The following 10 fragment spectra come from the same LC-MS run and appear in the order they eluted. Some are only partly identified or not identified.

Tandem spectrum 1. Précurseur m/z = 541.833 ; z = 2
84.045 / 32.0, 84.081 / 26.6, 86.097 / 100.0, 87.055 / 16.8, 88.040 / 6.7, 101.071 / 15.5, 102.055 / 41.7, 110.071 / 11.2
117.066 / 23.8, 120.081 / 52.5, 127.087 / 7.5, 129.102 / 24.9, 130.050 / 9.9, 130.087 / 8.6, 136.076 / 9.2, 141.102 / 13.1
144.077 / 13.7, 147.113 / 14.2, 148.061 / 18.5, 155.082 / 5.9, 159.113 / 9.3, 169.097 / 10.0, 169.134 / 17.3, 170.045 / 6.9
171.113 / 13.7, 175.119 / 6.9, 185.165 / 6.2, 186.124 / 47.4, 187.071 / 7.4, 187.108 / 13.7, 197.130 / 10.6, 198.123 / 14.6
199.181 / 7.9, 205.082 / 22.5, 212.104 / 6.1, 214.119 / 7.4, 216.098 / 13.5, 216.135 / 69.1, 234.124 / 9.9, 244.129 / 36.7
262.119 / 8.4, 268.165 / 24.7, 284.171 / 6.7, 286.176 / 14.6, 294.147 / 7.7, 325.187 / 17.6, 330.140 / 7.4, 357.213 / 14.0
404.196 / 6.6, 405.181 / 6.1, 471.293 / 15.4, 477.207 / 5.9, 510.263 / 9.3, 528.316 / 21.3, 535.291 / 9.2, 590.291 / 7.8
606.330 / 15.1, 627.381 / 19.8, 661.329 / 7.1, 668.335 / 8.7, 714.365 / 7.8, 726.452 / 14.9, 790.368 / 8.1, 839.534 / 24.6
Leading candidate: (+57.02)-SVIVVGPNLK [65%]; alternatively something unlisted [35%]
Identified fragments: 147.113: y1; 471.293: y4; 528.316: y5; 627.381: y6; 726.452: y7; 839.534: y8; 244.129: b2; 357.213: b3; 129.102: y1-H2O; 130.087: y1-NH3; 117.066: a1; 216.135: a2; 325.187: PNL internal; 84.081: Imm-K-NH3; 86.097: Imm-L/I; 87.055: Imm-N

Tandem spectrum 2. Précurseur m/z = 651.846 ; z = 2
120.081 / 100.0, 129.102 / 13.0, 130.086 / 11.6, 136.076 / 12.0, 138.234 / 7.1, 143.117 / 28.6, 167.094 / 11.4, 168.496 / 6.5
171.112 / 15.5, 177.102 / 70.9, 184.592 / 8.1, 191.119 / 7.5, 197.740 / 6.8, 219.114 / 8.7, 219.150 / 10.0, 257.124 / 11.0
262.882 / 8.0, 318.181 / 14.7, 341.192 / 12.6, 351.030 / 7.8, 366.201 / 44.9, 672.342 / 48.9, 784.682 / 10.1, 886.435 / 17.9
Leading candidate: VAFVDVPYAH(+57.02)K [75%]; alternatively something unlisted [25%]
Identified fragments: 341.192: y2; 672.342: y5; 886.435: y7; 171.112: b2; 318.181: b3; 129.102: y1-H2O; 130.086: y1-NH3; 143.117: a2; 191.119: AF-CO internal; 219.114: AF internal; 120.081: Imm-F; 136.076: Imm-Y

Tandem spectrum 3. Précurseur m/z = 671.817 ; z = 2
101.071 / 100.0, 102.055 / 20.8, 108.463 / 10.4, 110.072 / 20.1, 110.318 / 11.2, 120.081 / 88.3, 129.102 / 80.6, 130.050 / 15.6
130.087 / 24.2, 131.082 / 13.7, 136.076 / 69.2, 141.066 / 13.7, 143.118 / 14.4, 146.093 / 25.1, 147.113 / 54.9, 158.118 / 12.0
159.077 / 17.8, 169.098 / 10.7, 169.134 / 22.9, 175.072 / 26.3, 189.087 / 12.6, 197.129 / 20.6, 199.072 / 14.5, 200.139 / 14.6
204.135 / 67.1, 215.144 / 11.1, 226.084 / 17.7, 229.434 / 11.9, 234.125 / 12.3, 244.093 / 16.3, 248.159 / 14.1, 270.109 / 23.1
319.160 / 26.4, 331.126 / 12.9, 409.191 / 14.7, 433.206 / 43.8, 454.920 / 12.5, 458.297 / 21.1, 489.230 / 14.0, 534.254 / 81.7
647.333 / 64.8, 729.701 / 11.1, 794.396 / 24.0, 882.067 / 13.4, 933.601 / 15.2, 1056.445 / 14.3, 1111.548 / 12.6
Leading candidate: ASENFFITND(+57.02)K [75%]; alternatively something unlisted [25%]
Identified fragments: 147.113: y1; 319.160: y2; 433.206: y3; 534.254: y4; 647.333: y5; 794.396: y6; 159.077: b2; 129.102: y1-H2O; 130.087: y1-NH3; 141.066: b2-H2O; 270.109: b3-H2O; 131.082: a2; 331.126: SEN internal; 102.055: Imm-E; 120.081: Imm-F

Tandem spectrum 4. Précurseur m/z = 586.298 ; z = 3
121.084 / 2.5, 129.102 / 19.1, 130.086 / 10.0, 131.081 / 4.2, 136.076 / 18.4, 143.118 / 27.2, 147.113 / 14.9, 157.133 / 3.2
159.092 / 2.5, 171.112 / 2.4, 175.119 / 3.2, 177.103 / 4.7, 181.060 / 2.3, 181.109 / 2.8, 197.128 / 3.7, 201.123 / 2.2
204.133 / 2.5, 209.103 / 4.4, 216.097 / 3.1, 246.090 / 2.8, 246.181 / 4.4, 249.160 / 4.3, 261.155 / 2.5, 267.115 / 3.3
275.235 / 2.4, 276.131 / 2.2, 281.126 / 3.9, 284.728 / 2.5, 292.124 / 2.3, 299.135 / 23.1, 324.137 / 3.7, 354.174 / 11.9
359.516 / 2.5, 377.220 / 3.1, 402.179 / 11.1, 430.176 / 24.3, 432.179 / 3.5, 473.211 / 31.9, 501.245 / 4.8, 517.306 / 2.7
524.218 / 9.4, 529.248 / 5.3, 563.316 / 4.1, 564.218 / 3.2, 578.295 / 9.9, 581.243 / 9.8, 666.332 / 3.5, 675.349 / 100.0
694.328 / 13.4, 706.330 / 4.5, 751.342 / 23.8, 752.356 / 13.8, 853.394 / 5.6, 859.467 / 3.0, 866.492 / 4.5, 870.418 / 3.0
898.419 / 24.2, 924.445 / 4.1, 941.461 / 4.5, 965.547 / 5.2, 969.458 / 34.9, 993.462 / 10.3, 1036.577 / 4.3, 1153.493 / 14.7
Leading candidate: (+57.02)-TGGNHGIGFAIPSNMVK [65%]; alternatively TGGNH(+57.02)GIGFAIPSNMVK [10%]; alternatively something unlisted [25%]
Identified fragments under the best match: 147.113: y1; 246.181: y2; 377.220: y3; 578.295: y5; 675.349: y6; 859.467: y8; 216.097: b2; 524.218: b5; 581.243: b6; 694.328: b7; 751.342: b8; 898.419: b9; 969.458: b10; 129.102: y1-H2O; 130.086: y1-NH3; 564.218: b6-NH3; 131.081: a1; 666.332: a7; 870.418: a9; 941.461: a10; 143.118: GI-CO internal; 171.112: GI internal; 246.090: NM internal; 276.131: GFA internal; 281.126: PSN-H2O internal; 299.135: PSN internal; 430.176: PSNM internal

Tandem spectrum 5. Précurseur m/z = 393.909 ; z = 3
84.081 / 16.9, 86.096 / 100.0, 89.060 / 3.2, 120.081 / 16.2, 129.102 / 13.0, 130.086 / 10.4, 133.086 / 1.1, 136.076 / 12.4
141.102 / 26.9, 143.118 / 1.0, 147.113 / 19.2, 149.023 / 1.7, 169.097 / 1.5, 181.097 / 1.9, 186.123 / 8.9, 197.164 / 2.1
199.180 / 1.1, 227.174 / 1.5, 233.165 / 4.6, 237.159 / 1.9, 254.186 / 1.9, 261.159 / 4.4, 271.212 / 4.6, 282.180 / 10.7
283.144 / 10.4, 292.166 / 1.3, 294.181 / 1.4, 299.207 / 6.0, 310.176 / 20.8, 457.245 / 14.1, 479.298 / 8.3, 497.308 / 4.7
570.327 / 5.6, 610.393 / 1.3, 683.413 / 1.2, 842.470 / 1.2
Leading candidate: (+57.02)-KIPTLIFYK [80%]; alternatively K(+57.02)IPTLIFYK [5%]
Identified fragments under the best match: 147.113: y1; 310.176: y2; 457.245: y3; 570.327: y4; 683.413: y5; 186.123: b1; 299.207: b2; 497.308: b4; 610.393: b5; 129.102: y1-H2O; 130.086: y1-NH3; 292.166: y2-H2O; 282.180: b2-NH3; 141.102: b2-H2O++; 479.298: b4-H2O; 271.212: a2; 199.180: LI-CO internal; 227.174: LI internal; 233.165: IF-CO internal; 261.159: IF internal; 84.081: Imm-K-NH3; 86.096: Imm-L/I; 120.081: Imm-F; 136.076: Imm-Y

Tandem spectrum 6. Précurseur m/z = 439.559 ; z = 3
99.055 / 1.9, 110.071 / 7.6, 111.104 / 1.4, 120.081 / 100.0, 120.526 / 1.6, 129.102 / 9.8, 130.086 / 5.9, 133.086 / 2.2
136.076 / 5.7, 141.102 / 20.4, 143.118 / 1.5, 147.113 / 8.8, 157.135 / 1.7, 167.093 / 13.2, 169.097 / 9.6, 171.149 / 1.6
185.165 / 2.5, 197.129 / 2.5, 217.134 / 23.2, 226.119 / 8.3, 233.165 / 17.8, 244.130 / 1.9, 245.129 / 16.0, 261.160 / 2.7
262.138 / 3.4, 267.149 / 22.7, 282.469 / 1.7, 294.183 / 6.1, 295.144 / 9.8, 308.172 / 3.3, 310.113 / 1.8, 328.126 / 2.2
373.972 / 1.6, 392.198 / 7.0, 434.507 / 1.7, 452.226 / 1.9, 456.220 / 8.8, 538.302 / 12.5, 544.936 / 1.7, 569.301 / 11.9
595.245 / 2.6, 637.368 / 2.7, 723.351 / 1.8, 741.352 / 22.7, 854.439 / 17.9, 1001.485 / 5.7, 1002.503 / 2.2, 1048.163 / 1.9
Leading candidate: APFFLGDLH(+57.02)DK [75%]; alternatively something unlisted [25%]
Identified fragments: 147.113: y1; 262.138: y2; 456.220: y3; 569.301: y4; 741.352: y6; 854.439: y7; 169.097: b2; 129.102: y1-H2O; 130.086: y1-NH3; 244.130: y2-H2O; 723.351: y6-H2O; 141.102: a2; 217.134: PF-CO internal; 233.165: FL-CO internal; 245.129: PF internal; 261.160: FL internal; 267.149: FF-CO internal; 295.144: FF internal; 308.172: LH(+57.02) internal; 310.113: H(+57.02)D internal; 392.198: PFF internal; 110.071: Imm-H; 120.081: Imm-F

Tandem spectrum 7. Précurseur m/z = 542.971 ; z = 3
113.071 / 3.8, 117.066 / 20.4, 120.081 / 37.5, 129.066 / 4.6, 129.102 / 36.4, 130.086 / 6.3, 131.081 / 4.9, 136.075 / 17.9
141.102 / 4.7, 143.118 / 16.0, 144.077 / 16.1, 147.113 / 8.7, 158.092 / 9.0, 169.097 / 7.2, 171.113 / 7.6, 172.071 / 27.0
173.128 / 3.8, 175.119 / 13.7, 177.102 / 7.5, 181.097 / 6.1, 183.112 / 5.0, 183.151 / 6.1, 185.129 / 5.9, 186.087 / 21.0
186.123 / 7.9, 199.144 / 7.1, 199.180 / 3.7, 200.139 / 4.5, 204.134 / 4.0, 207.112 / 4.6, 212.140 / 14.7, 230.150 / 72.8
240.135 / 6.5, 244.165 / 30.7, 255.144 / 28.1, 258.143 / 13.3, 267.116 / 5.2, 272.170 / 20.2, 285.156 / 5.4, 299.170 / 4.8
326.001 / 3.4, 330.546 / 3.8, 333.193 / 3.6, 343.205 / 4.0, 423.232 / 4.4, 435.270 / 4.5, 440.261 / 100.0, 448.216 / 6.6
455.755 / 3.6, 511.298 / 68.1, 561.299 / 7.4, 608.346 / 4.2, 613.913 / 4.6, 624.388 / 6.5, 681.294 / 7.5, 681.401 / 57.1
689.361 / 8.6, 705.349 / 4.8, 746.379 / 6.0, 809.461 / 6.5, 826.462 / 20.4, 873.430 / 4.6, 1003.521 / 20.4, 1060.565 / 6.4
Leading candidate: (+57.02)-SLGKFDLQGIAPAPR [70%]; alternatively something unlisted [30%]
Identified fragments: 175.119: y1; 272.170: y2; 343.205: y3; 440.261: y4; 511.298: y5; 624.388: y6; 681.401: y7; 809.461: y8; 258.143: b2; 705.349: b6; 1003.521: b9; 158.092: y1-NH3; 255.144: y2-NH3; 423.232: y4-NH3; 240.135: b2-H2O; 117.066: a1; 230.150: a2; 141.102: AP-CO internal; 143.118: LG-CO internal; 169.097: AP internal; 171.113: LG internal; 185.129: IA internal; 186.087: QG internal; 186.123: GK internal; 299.170: LQG internal; 333.193: GKF internal; 448.216: GKFD internal; 120.081: Imm-F

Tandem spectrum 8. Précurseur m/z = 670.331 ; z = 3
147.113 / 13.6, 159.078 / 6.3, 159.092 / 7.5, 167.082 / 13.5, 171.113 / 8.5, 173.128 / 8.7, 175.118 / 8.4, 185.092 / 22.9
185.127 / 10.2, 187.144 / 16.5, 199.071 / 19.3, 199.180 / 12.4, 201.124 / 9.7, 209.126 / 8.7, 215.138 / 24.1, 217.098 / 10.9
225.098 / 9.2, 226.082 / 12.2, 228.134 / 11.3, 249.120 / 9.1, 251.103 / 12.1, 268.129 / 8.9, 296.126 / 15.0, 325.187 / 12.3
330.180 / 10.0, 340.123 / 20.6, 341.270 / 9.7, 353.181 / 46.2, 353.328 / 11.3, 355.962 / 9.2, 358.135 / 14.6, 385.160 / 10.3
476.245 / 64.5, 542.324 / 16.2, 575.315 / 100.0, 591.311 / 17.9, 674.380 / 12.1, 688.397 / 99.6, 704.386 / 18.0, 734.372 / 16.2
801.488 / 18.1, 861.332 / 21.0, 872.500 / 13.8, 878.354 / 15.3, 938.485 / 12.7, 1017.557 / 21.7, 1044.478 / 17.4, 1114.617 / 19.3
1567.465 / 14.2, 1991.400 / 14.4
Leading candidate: ENNLDYELSEILVSNGAK picked at isotope +1 [90%]
Chemical formula: C86H138N22O33
Share of listed intensity explained: 45%
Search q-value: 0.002
Identified fragments: 147.113: y1; 476.245: y5; 575.315: y6; 688.397: y7; 801.488: y8; 1017.557: y10; 358.135: b3; 878.354: b7; 201.124: y2-NH3; 226.082: b2-H2O; 340.123: b3-H2O; 861.332: b7-NH3; 228.134: NL internal

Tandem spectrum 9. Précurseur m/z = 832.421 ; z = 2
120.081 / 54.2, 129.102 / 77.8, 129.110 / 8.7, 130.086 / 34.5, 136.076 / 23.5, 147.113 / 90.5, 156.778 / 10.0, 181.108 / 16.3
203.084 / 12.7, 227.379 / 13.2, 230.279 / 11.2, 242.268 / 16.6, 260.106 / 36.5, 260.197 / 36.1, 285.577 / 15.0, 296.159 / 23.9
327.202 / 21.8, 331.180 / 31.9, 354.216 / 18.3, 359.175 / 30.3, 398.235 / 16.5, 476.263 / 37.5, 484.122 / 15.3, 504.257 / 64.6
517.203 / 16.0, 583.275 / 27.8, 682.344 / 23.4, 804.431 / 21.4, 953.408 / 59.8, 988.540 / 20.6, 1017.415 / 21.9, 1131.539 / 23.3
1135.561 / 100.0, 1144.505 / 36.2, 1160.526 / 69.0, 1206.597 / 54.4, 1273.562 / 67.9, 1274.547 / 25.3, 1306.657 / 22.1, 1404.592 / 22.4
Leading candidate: MAGVVAPQDIVD(+57.02)YTK [70%]; alternatively something unlisted [30%]
Identified fragments: 147.113: y1; 583.275: y4; 682.344: y5; 1135.561: y9; 1206.597: y10; 203.084: b2; 260.106: b3; 359.175: b4; 129.102: y1-H2O; 130.086: y1-NH3; 331.180: a4; 327.202: AGVV internal; 136.076: Imm-Y

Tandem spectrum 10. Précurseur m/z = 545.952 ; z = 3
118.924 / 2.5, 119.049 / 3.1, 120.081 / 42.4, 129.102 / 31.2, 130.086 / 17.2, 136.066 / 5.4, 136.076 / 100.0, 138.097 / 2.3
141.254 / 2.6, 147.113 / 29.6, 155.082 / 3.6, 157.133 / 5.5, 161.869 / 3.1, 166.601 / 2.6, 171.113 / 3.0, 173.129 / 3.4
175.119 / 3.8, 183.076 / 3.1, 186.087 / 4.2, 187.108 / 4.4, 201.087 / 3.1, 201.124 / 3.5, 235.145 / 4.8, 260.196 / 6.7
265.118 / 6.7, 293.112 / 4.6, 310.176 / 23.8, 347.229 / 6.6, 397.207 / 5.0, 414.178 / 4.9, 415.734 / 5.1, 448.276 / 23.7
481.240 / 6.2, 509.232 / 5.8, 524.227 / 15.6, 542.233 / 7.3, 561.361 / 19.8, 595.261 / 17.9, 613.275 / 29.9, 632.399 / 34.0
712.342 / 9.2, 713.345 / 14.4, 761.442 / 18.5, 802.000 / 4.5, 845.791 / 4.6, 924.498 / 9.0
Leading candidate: EFHQAVYEAITSLK [99%]
Chemical formula: C75H114N18O23
Share of listed intensity explained: 79%
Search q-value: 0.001
Protein: NADP-specific glutamate dehydrogenase (gdhA, P55990)
Identified fragments: 147.113: y1; 260.196: y2; 347.229: y3; 448.276: y4; 561.361: y5; 632.399: y6; 761.442: y7; 924.498: y8; 414.178: b3; 542.233: b4; 613.275: b5; 712.342: b6; 129.102: y1-H2O; 130.086: y1-NH3; 524.227: b4-H2O; 595.261: b5-H2O; 171.113: AV internal; 173.129: SL-CO internal; 183.076: EA-H2O internal; 201.087: EA internal; 201.124: SL internal; 265.118: YE-CO internal; 293.112: YE internal; 120.081: Imm-F; 136.076: Imm-Y

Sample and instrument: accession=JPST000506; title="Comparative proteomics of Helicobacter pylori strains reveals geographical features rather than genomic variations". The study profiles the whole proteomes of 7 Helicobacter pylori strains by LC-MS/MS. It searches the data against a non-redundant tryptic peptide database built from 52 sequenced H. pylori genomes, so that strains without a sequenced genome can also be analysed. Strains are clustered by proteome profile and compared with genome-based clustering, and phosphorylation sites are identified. Conditions of this sample: organism: Helicobacter pylori. Cleaved with trypsin.